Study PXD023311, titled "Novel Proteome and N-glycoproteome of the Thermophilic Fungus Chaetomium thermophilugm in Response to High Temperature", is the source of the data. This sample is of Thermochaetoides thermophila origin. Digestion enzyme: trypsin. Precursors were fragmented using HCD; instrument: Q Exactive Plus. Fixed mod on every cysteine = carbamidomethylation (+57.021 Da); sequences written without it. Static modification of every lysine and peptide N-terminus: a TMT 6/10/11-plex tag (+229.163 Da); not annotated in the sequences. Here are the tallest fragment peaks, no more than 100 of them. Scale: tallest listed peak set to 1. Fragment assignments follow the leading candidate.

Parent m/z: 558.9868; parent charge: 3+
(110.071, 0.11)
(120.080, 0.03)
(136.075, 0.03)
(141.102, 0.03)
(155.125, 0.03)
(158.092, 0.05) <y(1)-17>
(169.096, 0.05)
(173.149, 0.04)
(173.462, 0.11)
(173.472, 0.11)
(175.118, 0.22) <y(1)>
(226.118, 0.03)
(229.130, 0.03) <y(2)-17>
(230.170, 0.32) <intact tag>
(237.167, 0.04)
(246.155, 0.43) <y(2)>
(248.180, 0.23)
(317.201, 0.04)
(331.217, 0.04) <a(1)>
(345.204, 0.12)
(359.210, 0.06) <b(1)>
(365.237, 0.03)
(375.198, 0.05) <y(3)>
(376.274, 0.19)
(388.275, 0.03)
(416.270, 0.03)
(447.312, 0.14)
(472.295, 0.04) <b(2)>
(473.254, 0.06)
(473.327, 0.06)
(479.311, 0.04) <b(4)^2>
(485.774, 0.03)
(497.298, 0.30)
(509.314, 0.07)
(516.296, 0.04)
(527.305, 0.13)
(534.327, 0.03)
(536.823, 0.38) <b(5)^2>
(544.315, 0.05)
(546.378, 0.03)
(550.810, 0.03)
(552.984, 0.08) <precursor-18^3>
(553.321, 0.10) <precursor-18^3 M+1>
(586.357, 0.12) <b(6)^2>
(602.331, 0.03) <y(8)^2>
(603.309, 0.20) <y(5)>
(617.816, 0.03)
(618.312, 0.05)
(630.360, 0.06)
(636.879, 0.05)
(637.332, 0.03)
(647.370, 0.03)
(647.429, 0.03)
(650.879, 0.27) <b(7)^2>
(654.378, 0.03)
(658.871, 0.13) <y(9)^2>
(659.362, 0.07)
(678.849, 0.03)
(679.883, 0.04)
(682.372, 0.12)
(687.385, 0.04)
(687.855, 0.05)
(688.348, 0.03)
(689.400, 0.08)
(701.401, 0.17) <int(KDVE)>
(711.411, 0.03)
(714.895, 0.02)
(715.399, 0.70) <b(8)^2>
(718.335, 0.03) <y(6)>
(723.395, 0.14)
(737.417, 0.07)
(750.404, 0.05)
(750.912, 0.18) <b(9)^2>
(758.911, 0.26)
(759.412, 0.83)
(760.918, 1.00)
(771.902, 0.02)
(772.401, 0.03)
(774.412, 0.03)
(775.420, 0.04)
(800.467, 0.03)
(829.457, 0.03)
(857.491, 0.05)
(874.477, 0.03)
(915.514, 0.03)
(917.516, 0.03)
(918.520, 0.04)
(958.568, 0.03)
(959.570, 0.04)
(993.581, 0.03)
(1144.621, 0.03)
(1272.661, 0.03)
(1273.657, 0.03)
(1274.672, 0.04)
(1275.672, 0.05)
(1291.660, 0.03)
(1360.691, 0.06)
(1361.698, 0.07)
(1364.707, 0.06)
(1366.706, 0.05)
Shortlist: {"ELQKDVEEAR": "99%"}
PTMs: only the fixed ones
Mass error: +1.9 ppm
Explained intensity: 37%
Cleavages seen: 8 of 9
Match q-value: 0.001